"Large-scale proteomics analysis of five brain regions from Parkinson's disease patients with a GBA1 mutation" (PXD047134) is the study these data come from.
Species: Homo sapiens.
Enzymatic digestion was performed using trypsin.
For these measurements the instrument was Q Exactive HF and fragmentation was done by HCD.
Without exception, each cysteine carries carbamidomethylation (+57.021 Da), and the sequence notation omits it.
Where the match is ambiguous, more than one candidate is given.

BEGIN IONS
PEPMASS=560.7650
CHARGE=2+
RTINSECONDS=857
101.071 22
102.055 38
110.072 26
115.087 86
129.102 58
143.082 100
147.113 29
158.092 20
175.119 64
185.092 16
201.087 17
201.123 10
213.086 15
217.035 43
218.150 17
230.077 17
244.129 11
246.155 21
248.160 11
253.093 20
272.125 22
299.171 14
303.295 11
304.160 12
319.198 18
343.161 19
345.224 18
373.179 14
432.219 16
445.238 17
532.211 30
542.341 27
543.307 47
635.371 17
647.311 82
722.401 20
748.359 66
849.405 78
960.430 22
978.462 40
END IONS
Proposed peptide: AAETTSQQER - near certain, 99%
PTMs: none; Formula: C43H73N15O20; Backbone bonds with an ion: 7 of 9; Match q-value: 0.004; Protein: Paralemmin-1 (PALM, O75781); Residues: 5-14; Taxon: Homo sapiens; Observed mass: 1119.515 Da; Cleavage: one end was not made by the enzyme; Residues whose order the peaks leave open: S6-Q7
Labelled peaks:
101.071 → Imm-Q
102.055 → Imm-E
115.087 → a2
143.082 → b2
158.092 → y1-NH3
175.119 → y1
201.087 → int. AE
244.129 → a3
272.125 → b3
304.160 → y2
432.219 → y3
647.311 → y5
748.359 → y6
849.405 → y7
960.430 → y8-H2O